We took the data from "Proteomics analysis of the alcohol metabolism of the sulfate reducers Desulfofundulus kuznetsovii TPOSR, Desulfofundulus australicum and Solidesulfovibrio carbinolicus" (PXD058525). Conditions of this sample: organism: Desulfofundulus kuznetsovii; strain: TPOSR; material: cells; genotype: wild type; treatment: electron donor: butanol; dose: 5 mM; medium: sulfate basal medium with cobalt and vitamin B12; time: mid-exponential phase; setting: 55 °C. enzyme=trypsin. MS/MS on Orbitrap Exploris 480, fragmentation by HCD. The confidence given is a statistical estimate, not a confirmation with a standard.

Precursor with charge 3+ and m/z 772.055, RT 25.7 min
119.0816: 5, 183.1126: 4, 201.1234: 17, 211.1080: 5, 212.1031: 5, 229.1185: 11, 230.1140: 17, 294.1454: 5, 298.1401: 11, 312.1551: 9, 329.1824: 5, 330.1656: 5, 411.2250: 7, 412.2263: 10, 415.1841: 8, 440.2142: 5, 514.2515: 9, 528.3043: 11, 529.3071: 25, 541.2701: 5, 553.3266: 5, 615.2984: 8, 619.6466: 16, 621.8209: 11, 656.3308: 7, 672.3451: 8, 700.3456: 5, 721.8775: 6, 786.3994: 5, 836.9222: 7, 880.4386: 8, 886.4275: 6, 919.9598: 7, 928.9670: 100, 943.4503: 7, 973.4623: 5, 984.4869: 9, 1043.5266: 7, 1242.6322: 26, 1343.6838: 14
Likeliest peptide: EVTQPSTEVTPEDVQKELER
Assignment confidence: very likely, 90%
Modified residues: none
Chemical formula: C97H160N26O39
Calculated mass: 2313.1336 Da
Matched intensity: 70%
Protein match: Trigger factor (tig, A0A1M6IYP4)
Residues: 125-144
Peptide ends: one end was not made by the enzyme
Order taken from the database: E1-V2, P11-R20
Explained peaks: a2 (201.1234); b2-H2O (211.1080); int. TQ-H2O (212.1031); b2 (229.1185); int. TQ (230.1140); b3-H2O (312.1551); y5-NH3++ (329.1824); b3 (330.1656); int. PSTE (415.1841); b4-H2O (440.2142); int. PSTEV (514.2515); int. PSTEVT (615.2984); y10++ (621.8209); y11++ (672.3451); y12++ (721.8775); y13++ (786.3994); y14++ (836.9222); y15++ (880.4386); y16-H2O++ (919.9598); y16++ (928.9670); y17-NH3++ (984.4869); y18++ (1043.5266); y10 (1242.6322); y11 (1343.6838)